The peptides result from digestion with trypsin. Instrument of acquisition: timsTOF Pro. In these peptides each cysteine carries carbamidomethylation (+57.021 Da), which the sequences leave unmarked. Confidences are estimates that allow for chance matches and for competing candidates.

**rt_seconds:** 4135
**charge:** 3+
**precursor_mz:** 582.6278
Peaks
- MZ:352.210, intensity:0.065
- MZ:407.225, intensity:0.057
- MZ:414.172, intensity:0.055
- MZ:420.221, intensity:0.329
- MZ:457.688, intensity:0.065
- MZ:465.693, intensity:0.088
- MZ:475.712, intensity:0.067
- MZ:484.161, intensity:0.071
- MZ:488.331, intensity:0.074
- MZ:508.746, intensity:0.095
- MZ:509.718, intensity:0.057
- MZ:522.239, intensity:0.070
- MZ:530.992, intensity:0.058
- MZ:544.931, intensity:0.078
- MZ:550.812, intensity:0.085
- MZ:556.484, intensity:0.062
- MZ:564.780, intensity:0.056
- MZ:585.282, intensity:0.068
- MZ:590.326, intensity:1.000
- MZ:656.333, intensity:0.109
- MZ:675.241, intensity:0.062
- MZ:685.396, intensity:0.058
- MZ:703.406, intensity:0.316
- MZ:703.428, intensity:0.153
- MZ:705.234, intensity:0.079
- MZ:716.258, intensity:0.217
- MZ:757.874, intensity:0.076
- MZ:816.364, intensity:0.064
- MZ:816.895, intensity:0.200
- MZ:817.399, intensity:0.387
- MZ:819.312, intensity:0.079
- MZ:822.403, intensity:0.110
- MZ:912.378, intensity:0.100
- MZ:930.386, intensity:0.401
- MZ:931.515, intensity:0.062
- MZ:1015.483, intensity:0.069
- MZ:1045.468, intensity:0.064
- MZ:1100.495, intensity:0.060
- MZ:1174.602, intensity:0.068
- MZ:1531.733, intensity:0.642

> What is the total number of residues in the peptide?
Peptide length = 15 residues.

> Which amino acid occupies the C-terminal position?
That is lysine (K).

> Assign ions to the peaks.
420.221  y(3) +WSK
590.326  y(5) +GI
703.406  y(6) +L
352.210  y(6)++
931.515  y(8) +DL
1174.602  y(10) +DQ
656.333  y(11)++ +H
1531.733  y(13) +GY
816.895  y(14)++ +T
544.931  y(14)+++
930.386  b(8)
465.693  b(8)++
522.239  b(9)++ +L
685.396  y(6)-H2O
912.378  b(8)-H2O
817.399  y(14)++ isotope

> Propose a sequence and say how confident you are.
* LTGYHDQDLLGIWSK [0.99]